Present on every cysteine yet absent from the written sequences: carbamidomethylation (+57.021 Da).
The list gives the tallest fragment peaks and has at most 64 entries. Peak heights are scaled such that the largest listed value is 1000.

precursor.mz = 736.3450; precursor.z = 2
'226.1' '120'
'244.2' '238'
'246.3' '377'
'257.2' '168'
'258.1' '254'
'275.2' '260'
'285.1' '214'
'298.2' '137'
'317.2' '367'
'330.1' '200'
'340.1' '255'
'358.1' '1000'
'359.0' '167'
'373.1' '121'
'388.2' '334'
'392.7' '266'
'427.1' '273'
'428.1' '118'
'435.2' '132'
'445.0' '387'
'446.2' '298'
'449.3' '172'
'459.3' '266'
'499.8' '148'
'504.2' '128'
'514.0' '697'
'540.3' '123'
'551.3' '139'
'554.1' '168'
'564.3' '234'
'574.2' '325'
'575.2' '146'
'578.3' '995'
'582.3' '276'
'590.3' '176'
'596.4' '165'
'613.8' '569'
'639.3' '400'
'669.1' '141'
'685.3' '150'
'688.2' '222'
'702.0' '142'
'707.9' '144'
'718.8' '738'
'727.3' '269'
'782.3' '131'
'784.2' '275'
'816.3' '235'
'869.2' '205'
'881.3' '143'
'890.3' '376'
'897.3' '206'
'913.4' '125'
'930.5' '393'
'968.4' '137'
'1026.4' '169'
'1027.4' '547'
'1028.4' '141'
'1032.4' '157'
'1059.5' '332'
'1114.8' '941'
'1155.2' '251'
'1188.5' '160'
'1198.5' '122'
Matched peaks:
- 246.3: y2
- 317.2: y3
- 688.2: y6
- 890.3: y8
- 1027.4: y9
- 1114.8: y10
- 639.3: y11^2
- 707.9: y12^2
- 358.1: b3
- 445.0: b4
- 582.3: b5
- 669.1: b6
- 784.2: b7
- 897.3: b8
- 1026.4: b9
- 1155.2: b10
- 578.3: b10^2
- 613.8: b11^2
- 340.1: b3-H2O
- 427.1: b4-H2O
- 330.1: a3
- 554.1: a5
- 514.0: y9^2 or b9^2
- 727.3: prec-H2O^2
- 359.0: b3+i
- 1028.4: y9+i
Shortlist:
  GHYSHSDIEEAVK: very high, 99%
Formula: C63H94N18O23
Monoisotopic mass: 1470.6739 Da
Precursor mass error: +1.0 ppm
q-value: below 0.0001
Protein match: Spore coat protein G (cotG, P39801)
Taxon: Bacillus subtilis
Measured neutral mass: 1470.675 Da
Order taken from the database: V12-K13

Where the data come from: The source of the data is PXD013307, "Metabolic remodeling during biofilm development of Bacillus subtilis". The sample was taken from Bacillus subtilis subsp. subtilis NCIB 3610 = ATCC 6051 = DSM 10. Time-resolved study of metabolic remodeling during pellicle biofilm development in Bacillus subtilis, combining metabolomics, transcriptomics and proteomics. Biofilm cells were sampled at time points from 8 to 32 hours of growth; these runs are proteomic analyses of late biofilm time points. The sample: strain: NCIB 3610; material: pellicle biofilm cells; time: 28 h. Enzyme used for proteolysis: trypsin. Peptides were fragmented with HCD. Expect fragment mass errors of up to 0.5 m/z.